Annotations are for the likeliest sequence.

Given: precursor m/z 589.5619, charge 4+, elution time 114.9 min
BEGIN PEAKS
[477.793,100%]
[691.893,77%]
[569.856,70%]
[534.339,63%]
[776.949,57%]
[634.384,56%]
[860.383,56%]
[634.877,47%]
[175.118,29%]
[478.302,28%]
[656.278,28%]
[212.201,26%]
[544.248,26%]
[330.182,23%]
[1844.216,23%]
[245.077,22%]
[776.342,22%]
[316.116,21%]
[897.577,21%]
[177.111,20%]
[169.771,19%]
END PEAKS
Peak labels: 175.118 (y1) | 245.077 (int(DE)) | 316.116 (int(DEA)) | 477.793 (y9^2) | 534.339 (y10^2) | 569.856 (y11^2) | 634.384 (y12^2) | 656.278 (b5) | 691.893 (y13^2) | 776.949 (y15^2) | 860.383 (b7) | 897.577 (y8)
What it could be:
- EHQNFFGLDEALGPVAVSLRR, probability 99%
PTMs: none
Formula: C105H163N31O31
Calculated mass: 2354.2131 Da
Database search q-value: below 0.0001
From protein: Signal-induced proliferation-associated protein 1 (Sipa1, P46062)
Location: 223-243
Neutral mass: 2354.218 Da

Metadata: Source organism: Mus musculus. The digesting enzyme was trypsin. Recorded with HCD fragmentation (instrument: Orbitrap Exploris 480).